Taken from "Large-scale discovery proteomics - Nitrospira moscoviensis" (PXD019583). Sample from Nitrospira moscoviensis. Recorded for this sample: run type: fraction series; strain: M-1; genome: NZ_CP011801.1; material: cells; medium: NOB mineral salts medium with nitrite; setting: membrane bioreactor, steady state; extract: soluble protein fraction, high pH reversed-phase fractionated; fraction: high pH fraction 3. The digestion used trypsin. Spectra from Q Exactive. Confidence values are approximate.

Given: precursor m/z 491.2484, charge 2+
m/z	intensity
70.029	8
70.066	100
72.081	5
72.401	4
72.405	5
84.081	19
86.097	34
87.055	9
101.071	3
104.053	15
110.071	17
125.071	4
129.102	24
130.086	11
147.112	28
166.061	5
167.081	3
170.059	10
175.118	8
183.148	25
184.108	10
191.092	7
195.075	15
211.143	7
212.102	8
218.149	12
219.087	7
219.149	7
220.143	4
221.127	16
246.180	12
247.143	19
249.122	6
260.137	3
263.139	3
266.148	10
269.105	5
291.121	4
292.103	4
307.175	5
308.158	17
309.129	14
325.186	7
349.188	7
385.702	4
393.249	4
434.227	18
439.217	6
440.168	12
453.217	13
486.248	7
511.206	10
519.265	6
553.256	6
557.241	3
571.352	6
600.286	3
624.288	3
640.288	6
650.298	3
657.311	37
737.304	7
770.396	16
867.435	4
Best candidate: NPLGNHMAK
How sure: 99%
Modified residues: none; Elemental formula: C41H68N14O12S; Error: -4.0 ppm; Bond coverage: 8 of 8; Source protein: Large ribosomal subunit protein uL13 (rplM, A0A0K2GC42); Taxon: Nitrospira moscoviensis; Precursor neutral mass: 980.482 Da; Residues the ladder does not order: none
Fragment ions: 147.112 = y(1) +K, 218.149 = y(2) +A, 349.188 = y(3) +M, 486.248 = y(4) +H, 600.286 = y(5) +N, 657.311 = y(6) +G, 770.396 = y(7) +L, 385.702 = y(7)++, 867.435 = y(8) +P, 434.227 = y(8)++, 212.102 = b(2) +NP, 325.186 = b(3) +L, 129.102 = y(1)-H2O, 130.086 = y(1)-NH3, 640.288 = y(6)-NH3, 195.075 = b(2)-NH3, 307.175 = b(3)-H2O, 308.158 = b(3)-NH3, 87.055 = a(1), 184.108 = a(2), 183.148 = PL-CO internal, 211.143 = PL internal, 269.105 = HM internal, 309.129 = GNH internal, 440.168 = GNHM internal, 519.265 = PLGNH internal, 70.066 = immonium P, 84.081 = immonium K-NH3, 86.097 = immonium L/I, 104.053 = immonium M, 110.071 = immonium H